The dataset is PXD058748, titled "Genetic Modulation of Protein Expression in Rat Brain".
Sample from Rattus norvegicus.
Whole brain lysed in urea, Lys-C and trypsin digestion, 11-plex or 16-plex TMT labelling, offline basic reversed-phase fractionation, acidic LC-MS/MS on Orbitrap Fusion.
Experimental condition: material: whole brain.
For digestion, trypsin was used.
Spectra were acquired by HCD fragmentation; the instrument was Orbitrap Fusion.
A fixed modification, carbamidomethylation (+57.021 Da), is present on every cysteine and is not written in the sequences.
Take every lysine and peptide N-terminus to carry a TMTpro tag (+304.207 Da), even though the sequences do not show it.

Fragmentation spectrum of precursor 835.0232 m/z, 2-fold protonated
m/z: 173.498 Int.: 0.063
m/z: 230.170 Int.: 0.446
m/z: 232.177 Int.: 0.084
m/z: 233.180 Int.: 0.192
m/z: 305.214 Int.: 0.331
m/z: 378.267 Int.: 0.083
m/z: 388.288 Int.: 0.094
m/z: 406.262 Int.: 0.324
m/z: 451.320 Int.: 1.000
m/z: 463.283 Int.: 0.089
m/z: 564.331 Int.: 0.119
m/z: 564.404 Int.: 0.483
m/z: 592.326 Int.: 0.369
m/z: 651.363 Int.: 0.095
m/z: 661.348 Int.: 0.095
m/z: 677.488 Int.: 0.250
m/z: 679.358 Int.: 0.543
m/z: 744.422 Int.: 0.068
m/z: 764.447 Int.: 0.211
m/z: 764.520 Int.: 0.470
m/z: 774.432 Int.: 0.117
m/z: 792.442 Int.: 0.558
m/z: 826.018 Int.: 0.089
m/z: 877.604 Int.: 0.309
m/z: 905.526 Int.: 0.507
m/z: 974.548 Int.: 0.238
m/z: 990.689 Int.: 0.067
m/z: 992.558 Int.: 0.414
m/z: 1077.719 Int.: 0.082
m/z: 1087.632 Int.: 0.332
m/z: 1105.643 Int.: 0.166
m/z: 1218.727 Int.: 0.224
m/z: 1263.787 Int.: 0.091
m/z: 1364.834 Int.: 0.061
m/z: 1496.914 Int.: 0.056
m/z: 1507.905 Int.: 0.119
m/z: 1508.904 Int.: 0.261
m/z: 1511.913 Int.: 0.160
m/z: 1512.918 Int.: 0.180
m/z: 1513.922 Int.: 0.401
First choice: TGESILSLLK
Posterior probability: 99%
Modified residues: only the fixed ones
Elemental formula: C63[13C]14H135N13[15N]4O22
Cleavages seen: 9 of 9
Species: Rattus norvegicus
Precursor neutral mass: 1668.032 Da
Ion assignments:
305.214 intact tag
378.267 a1
406.262 b1
451.320 y1
463.283 b2
564.331 a3
564.404 y2
592.326 b3
651.363 a4
661.348 b4-H2O
677.488 y3
679.358 b4
764.447 a5
764.520 y4
774.432 b5-H2O
792.442 b5
826.018 precursor-H2O 2+
877.604 y5
905.526 b6
974.548 b7-H2O
990.689 y6
992.558 b7
1077.719 y7
1087.632 b8-H2O
1105.643 b8
1218.727 b9
1263.787 y9